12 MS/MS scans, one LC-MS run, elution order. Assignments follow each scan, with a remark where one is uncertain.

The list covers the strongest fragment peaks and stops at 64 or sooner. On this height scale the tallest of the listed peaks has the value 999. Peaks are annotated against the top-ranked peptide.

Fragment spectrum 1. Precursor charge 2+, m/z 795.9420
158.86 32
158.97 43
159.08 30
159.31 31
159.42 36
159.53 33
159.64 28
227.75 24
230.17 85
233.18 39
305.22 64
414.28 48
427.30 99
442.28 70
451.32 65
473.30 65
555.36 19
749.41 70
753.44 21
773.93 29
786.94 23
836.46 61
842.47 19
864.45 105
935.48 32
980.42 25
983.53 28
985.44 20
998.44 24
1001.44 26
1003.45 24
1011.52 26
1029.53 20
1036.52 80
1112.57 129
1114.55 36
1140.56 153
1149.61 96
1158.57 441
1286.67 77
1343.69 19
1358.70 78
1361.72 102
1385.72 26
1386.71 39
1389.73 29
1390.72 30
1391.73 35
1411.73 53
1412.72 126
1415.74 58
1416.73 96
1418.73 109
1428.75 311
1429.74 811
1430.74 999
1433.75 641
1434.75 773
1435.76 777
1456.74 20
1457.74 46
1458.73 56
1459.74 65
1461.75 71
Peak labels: 451.32 = y1; 935.48 = y5; 1036.52 = y6; 1149.61 = y7; 442.28 = b1; 555.36 = b2; 864.45 = b5; 1011.52 = b6; 1140.56 = b7; 414.28 = a1; 836.46 = a5; 983.53 = a6; 1112.57 = a7; 786.94 = parent-H2O++; 305.22 = cleaved tag
Top candidate: [+304.2071]-HLTGEFEK[+304.2071] with a sodium ion in place of a proton (+21.982 Da); the site is not settled - about even

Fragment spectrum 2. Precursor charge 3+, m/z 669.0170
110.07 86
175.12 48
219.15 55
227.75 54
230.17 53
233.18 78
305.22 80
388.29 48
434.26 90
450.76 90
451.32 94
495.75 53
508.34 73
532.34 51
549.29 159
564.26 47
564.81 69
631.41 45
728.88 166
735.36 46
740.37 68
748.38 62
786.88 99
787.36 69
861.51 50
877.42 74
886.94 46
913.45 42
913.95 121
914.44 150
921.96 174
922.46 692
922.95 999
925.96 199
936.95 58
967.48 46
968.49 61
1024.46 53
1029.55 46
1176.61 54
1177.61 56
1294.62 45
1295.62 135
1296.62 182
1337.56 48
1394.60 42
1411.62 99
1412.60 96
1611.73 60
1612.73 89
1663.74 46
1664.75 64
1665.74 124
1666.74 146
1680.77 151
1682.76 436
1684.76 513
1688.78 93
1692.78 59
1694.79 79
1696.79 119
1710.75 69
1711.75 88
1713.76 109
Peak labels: 451.32 = y1; 508.34 = y2; 450.76 = y5++; 1029.55 = y6; 564.81 = y7++; 728.88 = y10++; 434.26 = b1; 549.29 = b2; 748.38 = b4; 877.42 = b5; 305.22 = cleaved tag
Top candidate: [+304.2071]-EDAQEVELQEGK[+304.2071] plus a sodium ion in place of a proton (+21.982 Da), site not determined - about even

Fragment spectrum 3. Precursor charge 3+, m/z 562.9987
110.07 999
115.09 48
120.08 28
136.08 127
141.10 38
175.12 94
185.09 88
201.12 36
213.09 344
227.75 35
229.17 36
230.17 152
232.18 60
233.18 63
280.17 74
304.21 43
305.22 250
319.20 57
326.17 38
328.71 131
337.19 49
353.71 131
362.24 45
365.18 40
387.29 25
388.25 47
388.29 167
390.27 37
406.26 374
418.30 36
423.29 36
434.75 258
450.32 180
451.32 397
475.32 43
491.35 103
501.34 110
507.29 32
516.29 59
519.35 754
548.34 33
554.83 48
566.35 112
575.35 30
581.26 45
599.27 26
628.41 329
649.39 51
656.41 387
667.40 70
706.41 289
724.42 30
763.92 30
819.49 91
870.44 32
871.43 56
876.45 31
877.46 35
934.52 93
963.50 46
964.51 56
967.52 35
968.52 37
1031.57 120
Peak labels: no assignments
Top candidate: no peptide assigned

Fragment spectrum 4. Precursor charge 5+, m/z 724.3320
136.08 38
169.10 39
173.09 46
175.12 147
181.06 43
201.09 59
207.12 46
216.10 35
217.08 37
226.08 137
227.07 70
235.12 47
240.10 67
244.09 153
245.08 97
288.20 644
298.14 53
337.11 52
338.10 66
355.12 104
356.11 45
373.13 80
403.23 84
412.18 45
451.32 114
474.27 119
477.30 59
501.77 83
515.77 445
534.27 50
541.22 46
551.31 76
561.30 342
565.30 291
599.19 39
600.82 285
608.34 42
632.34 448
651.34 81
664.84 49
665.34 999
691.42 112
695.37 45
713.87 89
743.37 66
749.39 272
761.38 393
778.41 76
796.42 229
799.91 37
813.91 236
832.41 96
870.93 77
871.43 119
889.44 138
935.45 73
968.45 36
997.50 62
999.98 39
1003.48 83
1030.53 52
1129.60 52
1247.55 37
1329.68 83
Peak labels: 175.12 = y1; 288.20 = y2; 403.23 = y3; 474.27 = y4; 561.30 = y5; 632.34 = y6; 761.38 = y7; 832.41 = y8; 889.44 = y9; 1003.48 = y10; 1247.55 = y12; 477.30 = b2; 608.34 = b3; 695.37 = b4; 796.42 = b5; 1030.53 = b7; 515.77 = b7++; 1129.60 = b8; 565.30 = b8++; 600.82 = b9++; 1329.68 = b10; 665.34 = b10++; 713.87 = b11++; 749.39 = b12++; 813.91 = b13++; 870.93 = b14++; 935.45 = b15++; 743.37 = y7-H2O; 871.43 = y9-H2O; 778.41 = b5-H2O; 169.10 = PA internal; 173.09 = AE-CO internal; 201.09 = AE internal; 207.12 = PH-CO internal; 216.10 = EN-CO internal; 217.08 = DE-CO internal; 226.08 = EN-H2O internal; 227.07 = DE-H2O internal; 235.12 = PH internal; 244.09 = EN internal; 245.08 = DE internal; 298.14 = AEP internal; 355.12 = ENE-H2O internal; 373.13 = ENE internal; 412.18 = PAEN internal; 534.27 = PHVAE internal; 541.22 = PAENE internal
Top candidate: [+304.2071]-TAMSTPHVAEPAENEQDEQDENGAEASADLR isolated at M+1 - highly likely

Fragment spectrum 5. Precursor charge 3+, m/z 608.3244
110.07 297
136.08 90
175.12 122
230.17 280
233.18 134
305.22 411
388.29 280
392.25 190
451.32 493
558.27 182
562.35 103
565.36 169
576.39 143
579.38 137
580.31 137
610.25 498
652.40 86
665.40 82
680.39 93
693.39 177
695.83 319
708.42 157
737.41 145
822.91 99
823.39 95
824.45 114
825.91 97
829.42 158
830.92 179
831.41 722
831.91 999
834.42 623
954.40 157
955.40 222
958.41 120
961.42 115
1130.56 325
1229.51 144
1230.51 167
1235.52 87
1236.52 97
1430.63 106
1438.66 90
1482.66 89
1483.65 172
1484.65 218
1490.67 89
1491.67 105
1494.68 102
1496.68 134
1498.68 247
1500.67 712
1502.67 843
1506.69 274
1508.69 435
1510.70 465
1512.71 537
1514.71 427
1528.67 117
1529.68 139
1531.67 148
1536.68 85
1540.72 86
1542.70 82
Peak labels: 451.32 = y1; 579.38 = y2; 708.42 = y3; 1130.56 = y7; 392.25 = b1; 580.31 = b3; 693.39 = b4; 562.35 = y2-NH3; 665.40 = a4; 305.22 = cleaved tag
Top candidate: [+304.2071]-SMGLPTSDEQK[+304.2071] plus a sodium ion in place of a proton (+21.982 Da), site not determined - about even

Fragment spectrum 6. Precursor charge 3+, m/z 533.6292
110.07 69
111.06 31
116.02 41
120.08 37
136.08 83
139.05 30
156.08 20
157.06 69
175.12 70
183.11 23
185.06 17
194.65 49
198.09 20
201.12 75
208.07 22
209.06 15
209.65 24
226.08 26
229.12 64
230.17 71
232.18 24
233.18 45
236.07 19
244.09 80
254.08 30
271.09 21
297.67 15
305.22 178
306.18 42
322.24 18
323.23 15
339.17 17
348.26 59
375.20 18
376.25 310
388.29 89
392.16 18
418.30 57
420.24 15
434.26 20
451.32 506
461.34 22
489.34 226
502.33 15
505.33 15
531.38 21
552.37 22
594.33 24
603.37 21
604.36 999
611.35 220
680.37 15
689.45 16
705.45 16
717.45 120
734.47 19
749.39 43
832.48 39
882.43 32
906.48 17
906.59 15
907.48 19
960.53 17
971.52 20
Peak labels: 451.32 = y1; 611.35 = y2; 306.18 = y2++; 680.37 = y3; 882.43 = y5; 376.25 = b1; 489.34 = b2; 604.36 = b3; 717.45 = b4; 832.48 = b5; 594.33 = y2-NH3; 297.67 = y2-NH3++; 749.39 = y4-H2O; 375.20 = y4-H2O++; 348.26 = a1; 461.34 = a2; 689.45 = a4; 139.05 = SS[-18.0106]-H2O internal; 157.06 = SS[-18.0106] internal; 201.12 = LD-CO internal; 229.12 = LD internal; 305.22 = cleaved tag
Top candidate: [+304.2071]-ALDLDSS[-18.0106]C[+57.0215]K[+304.2071] - more likely than not / [+304.2071]-ALDLDS[-18.0106]SC[+57.0215]K[+304.2071] - less likely

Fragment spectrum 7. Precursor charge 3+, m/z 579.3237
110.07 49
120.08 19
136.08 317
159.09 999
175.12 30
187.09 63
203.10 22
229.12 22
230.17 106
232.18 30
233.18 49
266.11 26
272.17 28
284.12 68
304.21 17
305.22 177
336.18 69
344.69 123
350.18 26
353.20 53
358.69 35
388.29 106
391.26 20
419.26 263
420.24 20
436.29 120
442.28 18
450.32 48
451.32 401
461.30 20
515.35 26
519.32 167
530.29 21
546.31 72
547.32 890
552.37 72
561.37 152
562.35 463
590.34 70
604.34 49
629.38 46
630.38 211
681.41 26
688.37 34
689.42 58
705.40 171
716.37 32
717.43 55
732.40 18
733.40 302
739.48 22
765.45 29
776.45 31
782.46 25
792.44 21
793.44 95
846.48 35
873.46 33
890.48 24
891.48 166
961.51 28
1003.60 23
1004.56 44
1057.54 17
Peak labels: 451.32 = y1; 562.35 = y2; 419.26 = b1; 547.32 = b2; 733.40 = b3; 846.48 = b4; 961.51 = b5; 873.46 = y5-NH3; 530.29 = b2-NH3; 716.37 = b3-NH3; 1057.54 = b6-H2O; 391.26 = a1; 519.32 = a2; 705.40 = a3; 229.12 = ID internal; 159.09 = imm(W); 305.22 = cleaved tag
Top candidate: [+304.2071]-NQWIDNVE[-18.0106]K[+304.2071] - highly likely

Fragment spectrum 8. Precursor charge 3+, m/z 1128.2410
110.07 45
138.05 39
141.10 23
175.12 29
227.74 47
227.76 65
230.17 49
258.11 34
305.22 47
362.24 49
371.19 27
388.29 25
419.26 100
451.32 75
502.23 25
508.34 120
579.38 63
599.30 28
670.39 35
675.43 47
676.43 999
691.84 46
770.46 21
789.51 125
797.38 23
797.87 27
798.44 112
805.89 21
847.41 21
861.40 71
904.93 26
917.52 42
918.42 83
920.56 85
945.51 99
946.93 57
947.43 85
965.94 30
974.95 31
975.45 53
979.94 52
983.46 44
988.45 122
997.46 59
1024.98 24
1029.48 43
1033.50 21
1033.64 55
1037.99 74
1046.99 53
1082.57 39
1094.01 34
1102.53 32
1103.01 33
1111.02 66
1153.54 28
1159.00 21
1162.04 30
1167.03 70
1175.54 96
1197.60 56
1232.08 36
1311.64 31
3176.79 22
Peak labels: 451.32 = y1; 508.34 = y2; 579.38 = y3; 676.43 = y4; 789.51 = y5; 920.56 = y6; 1033.64 = y7; 362.24 = b1; 419.26 = b2; 670.39 = b5; 798.44 = b6; 945.51 = b7; 1082.57 = b8; 1197.60 = b9; 599.30 = b9++; 1311.64 = b10; 691.84 = b11++; 797.38 = b14++; 861.40 = b15++; 918.42 = b16++; 946.93 = b17++; 997.46 = b18++; 1046.99 = b19++; 1111.02 = b20++; 1175.54 = b21++; 1232.08 = b22++; 988.45 = b18-H2O++; 1037.99 = b19-H2O++; 1167.03 = b21-NH3++; 917.52 = a7; 258.11 = QE internal; 371.19 = QEI internal; 502.23 = QEIM internal; 110.07 = imm(H); 305.22 = cleaved tag; 797.87 = b14++ 13C; 947.43 = b17++ 13C
Top candidate: [+304.2071]-GGPPGQFHDNAN[-17.0265]GGQNGTVQEIMIPAGK[+304.2071] - about even / [+304.2071]-GGPPGQFHDNANGGQ[-17.0265]NGTVQEIMIPAGK[+304.2071] - less likely

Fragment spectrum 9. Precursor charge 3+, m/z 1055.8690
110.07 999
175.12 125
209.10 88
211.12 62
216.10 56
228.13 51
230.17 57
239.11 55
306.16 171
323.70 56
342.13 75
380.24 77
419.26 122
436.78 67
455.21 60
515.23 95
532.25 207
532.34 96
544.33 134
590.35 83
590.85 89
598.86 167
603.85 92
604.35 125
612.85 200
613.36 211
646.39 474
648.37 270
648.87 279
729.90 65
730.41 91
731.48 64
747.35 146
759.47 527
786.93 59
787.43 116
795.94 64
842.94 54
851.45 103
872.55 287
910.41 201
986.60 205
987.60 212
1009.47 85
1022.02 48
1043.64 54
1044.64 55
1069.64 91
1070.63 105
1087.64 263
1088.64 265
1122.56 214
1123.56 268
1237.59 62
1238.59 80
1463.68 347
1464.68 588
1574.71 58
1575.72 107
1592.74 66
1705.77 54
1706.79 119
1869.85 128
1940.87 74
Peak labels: 175.12 = y1; 306.16 = y2; 532.25 = y4; 747.35 = y6; 910.41 = y7; 1009.47 = y8; 1122.56 = y9; 1237.59 = y10; 1463.68 = y12; 1869.85 = y15; 1940.87 = y16; 419.26 = b1; 532.34 = b2; 646.39 = b3; 759.47 = b4; 872.55 = b5; 986.60 = b6; 1087.64 = b7; 612.85 = b8++; 648.37 = b9++; 729.90 = b10++; 786.93 = b11++; 851.45 = b12++; 515.23 = y4-NH3; 1574.71 = y13-H2O; 1069.64 = b7-H2O; 603.85 = b8-H2O++; 842.94 = b12-NH3++; 731.48 = a4; 209.10 = HA internal; 211.12 = TH-CO internal; 216.10 = NT internal; 228.13 = LN internal; 239.11 = TH internal; 342.13 = PED internal; 455.21 = PEDL internal; 110.07 = imm(H); 604.35 = b8-H2O++ 13C; 613.36 = b8++ 13C; 648.87 = b9++ 13C; 730.41 = b10++ 13C; 787.43 = b11++ 13C; 987.60 = b6 13C; 1070.63 = b7-H2O 13C; 1088.64 = b7 13C; 1123.56 = y9 13C; 1238.59 = y10 13C; 1464.68 = y12 13C; 1575.72 = y13-H2O 13C
Top candidate: [+304.2071]-NLNIINTHAYNQ[+0.9840]PEDLVYSQPEMR isolated at M+1 - about even / [+304.2071]-NLNIINTHAYN[+0.9840]QPEDLVYSQPEMR isolated at M+1 - less likely / [+304.2071]-NLNIINTHAYNQPEDLVYSQPEMR isolated at M+2 - less likely

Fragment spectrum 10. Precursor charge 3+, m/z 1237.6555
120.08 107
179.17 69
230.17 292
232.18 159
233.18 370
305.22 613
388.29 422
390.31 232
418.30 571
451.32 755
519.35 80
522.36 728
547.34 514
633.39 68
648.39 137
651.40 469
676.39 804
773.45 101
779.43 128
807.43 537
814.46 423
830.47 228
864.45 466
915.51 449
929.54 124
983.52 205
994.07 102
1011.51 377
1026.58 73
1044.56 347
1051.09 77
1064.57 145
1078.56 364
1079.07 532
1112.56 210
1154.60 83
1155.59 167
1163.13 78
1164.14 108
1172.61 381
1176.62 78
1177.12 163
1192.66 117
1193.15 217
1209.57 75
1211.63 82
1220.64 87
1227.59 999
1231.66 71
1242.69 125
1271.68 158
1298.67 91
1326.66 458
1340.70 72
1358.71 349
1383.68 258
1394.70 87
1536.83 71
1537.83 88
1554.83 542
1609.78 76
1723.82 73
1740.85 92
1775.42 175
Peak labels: 451.32 = y1; 522.36 = y2; 651.40 = y3; 814.46 = y4; 915.51 = y5; 1044.56 = y6; 1172.61 = y7; 1271.68 = y8; 1358.71 = y9; 1554.83 = y11; 994.07 = y12++; 1051.09 = y13++; 1164.14 = y15++; 1192.66 = y16++; 418.30 = b1; 547.34 = b2; 676.39 = b3; 807.43 = b4; 864.45 = b5; 1011.51 = b6; 1112.56 = b7; 1227.59 = b8; 1326.66 = b9; 1383.68 = b10; 1609.78 = b12; 1723.82 = b13; 1078.56 = b14++; 1176.62 = b16++; 633.39 = y3-H2O; 1154.60 = y7-H2O; 1155.59 = y7-NH3; 1340.70 = y9-H2O; 1536.83 = y11-H2O; 1209.57 = b8-H2O; 1211.63 = b17-NH3++; 390.31 = a1; 519.35 = a2; 648.39 = a3; 779.43 = a4; 983.52 = a6; 1298.67 = a9; 1231.66 = parent-NH3+++; 773.45 = PENK[+304.2071] internal; 120.08 = imm(F); 305.22 = cleaved tag; 1079.07 = b14++ 13C; 1177.12 = b16++ 13C; 1193.15 = y16++ 13C; 1537.83 = y11-H2O 13C
Top candidate: [+304.2071]-LEEMGFTDVGPENK[+304.2071]PVSVQETYEAK[+304.2071] isolated at M+1 - almost certain

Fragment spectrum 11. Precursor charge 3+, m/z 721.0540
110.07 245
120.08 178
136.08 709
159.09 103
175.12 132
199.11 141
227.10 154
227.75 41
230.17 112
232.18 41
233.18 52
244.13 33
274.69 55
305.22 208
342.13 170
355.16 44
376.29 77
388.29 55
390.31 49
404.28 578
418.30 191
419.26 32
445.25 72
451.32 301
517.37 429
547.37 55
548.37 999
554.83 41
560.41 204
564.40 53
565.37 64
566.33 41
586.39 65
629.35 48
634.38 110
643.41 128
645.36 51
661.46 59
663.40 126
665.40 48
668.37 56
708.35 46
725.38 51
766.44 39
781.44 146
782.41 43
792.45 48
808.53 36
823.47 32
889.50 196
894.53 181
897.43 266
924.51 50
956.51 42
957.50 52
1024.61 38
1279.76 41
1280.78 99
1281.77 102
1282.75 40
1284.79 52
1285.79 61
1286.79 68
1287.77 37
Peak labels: 451.32 = y1; 548.37 = y2; 274.69 = y2++; 663.40 = y3; 792.45 = y4; 889.50 = y5; 445.25 = y5++; 404.28 = b1; 517.37 = b2; 668.37 = b3; 725.38 = b4; 782.41 = b5; 897.43 = b6; 376.29 = a1; 199.11 = PE-CO internal; 227.10 = PE internal; 342.13 = PED internal; 136.08 = imm(Y); 305.22 = cleaved tag
Top candidate: [+304.2071]-VLC[+47.9847]GGDIYVPEDPK[+304.2071] - highly likely

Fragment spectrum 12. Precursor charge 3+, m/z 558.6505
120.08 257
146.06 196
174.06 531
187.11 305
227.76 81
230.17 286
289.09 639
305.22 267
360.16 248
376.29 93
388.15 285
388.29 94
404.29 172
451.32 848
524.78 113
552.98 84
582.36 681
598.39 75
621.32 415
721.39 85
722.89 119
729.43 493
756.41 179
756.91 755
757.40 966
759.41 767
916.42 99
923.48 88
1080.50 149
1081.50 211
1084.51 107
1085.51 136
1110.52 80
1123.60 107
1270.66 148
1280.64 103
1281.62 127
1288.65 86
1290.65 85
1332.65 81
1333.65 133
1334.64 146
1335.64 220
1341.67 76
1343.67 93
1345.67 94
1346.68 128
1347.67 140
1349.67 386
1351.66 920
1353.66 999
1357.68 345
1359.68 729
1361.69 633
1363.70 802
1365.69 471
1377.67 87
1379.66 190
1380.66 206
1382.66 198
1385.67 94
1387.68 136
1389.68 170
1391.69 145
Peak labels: 451.32 = y1; 598.39 = y2; 923.48 = y5; 1123.60 = y7; 1270.66 = y8; 404.29 = b1; 376.29 = a1; 552.98 = parent-NH3+++; 120.08 = imm(F); 305.22 = cleaved tag
Top candidate: [+304.2071]-VFSLSSEFK[+304.2071] and a sodium ion in place of a proton (+21.982 Da), position not fixed by the fragments - about even

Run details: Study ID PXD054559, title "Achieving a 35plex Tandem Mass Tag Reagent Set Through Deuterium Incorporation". The sample derives from Homo sapiens. Sample conditions: material: cells. The protein sample was treated with trypsin for digestion. Fragmentation by HCD.